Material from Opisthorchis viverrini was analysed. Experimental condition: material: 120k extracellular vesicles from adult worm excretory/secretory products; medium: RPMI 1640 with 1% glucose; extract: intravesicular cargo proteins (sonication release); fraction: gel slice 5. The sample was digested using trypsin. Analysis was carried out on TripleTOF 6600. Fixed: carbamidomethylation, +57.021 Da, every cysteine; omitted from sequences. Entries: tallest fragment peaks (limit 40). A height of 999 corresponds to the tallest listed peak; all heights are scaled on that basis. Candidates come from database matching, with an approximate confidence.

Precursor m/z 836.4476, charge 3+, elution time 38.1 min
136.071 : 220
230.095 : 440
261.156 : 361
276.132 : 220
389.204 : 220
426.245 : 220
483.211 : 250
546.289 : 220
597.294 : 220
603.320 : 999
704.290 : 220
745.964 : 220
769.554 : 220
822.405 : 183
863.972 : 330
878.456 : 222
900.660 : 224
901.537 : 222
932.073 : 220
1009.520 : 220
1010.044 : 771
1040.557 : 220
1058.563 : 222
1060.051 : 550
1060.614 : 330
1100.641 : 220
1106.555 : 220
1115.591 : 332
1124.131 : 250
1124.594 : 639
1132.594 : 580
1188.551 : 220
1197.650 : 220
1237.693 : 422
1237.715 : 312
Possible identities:
- IFQTGAYYNLVHSIALLGATQAR, good
Modifications: none; Formula: C115H179N31O32; Monoisotopic mass: 2506.3332 Da; Error: -4.9 ppm; Explained intensity: 45%; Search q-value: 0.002; Protein: Uncharacterized protein (T265_03447, A0A074ZW20); Organism: Opisthorchis viverrini
Peak identities:
136.071 immonium Y
261.156 b2
276.132 int FQ
389.204 b3
546.289 y5
603.320 y6
863.972 y16(2+)
1009.520 y19(2+)
1058.563 b20-H2O(2+)
1060.051 y20(2+)
1100.641 y11
1115.591 y21-NH3(2+)
1124.131 y21(2+)
1197.650 y22(2+)
1237.693 y12